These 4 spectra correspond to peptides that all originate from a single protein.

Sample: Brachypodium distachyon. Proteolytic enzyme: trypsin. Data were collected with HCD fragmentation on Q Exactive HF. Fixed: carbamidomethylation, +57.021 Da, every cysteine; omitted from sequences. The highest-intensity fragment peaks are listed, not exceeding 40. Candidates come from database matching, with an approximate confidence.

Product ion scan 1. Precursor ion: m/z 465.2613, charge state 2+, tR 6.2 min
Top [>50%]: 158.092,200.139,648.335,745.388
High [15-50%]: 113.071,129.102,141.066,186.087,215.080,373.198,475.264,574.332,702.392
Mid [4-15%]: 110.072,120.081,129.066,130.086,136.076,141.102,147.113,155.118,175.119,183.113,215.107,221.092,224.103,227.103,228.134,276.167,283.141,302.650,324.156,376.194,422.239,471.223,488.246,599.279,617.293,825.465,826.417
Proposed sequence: NIQVVSNR
Confidence: secure
Fragment assignments:
* 158.092 = y1-NH3+
* 175.119 = y1+
* 200.139 = a2+
* 228.134 = b2+
* 376.194 = y3+
* 475.264 = y4+
* 574.332 = y5+
* 702.392 = y6+
Probable second peptide in the scan: NAPPEFQK, 2+, precursor 465.74. Ions: y1+ 147.113, b2+ 186.087, b3+ 283.141, y3+ 422.239, y5+ 648.335, y6+ 745.388

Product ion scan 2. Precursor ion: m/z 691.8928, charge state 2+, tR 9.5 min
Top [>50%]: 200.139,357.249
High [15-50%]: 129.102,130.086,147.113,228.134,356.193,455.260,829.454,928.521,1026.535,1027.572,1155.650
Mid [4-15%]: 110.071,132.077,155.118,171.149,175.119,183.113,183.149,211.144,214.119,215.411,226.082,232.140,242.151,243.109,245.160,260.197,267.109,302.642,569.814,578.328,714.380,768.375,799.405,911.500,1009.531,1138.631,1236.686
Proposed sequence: NIQVVSNRDPLK
Confidence: secure
Fragment assignments:
* 129.102 = y1-H2O+
* 130.086 = y1-NH3+
* 147.113 = y1+
* 183.149 = int(PL-CO)
* 200.139 = a2+
* 211.144 = int(PL)
* 228.134 = b2+
* 242.151 = int(IQ)
* 260.197 = y2+
* 356.193 = b3+
* 357.249 = y3+
* 455.260 = b4+
* 569.814 = y10-NH3++
* 578.328 = y10++
* 829.454 = y7+
* 911.500 = b8+
* 928.521 = y8+
* 1026.535 = b9+
* 1138.631 = y10-NH3+
* 1155.650 = y10+

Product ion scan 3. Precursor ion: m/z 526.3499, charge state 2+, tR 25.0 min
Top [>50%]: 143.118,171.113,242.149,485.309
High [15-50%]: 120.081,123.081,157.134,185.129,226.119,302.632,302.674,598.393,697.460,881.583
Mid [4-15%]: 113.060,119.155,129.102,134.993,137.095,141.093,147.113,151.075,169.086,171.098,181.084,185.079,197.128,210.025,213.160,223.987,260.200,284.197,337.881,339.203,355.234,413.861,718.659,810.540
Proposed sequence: AVALVLPQLK
Confidence: secure
Fragment assignments:
* 129.102 = y1-H2O+
* 143.118 = a2+
* 147.113 = y1+
* 157.134 = int(AL-CO)
* 171.113 = b2+
* 185.129 = int(AL)
* 213.160 = int(LV)
* 226.119 = int(PQ)
* 242.149 = b3+
* 260.200 = y2+
* 284.197 = int(VAL)
* 339.203 = int(LPQ)
* 355.234 = b4+
* 485.309 = y4+
* 598.393 = y5+
* 697.460 = y6+
* 810.540 = y7+
* 881.583 = y8+

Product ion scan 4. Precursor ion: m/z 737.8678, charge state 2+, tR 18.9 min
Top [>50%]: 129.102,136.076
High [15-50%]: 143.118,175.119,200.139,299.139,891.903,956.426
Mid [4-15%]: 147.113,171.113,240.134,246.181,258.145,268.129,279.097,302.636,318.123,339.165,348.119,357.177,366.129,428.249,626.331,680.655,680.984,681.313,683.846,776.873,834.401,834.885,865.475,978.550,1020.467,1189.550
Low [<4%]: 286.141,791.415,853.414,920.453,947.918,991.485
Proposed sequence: YDSMLGTFKADVK
Confidence: secure
Fragment assignments:
* 129.102 = y1-H2O+
* 136.076 = immonium Y
* 147.113 = y1+
* 246.181 = y2+
* 279.097 = b2+
* 286.141 = int(ADV)
* 348.119 = b3-H2O+
* 366.129 = b3+
* 865.475 = y8+

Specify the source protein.
Glyceraldehyde-3-phosphate dehydrogenase (LOC100829538, A0A0Q3LKL4).

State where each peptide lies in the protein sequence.
YDSMLGTFKADVK (127-139), NIQVVSNR (152-159), NIQVVSNRDPLK (152-163), AVALVLPQLK (297-306).

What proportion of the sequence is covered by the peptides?
Of 446 residues, they cover 35 (8%).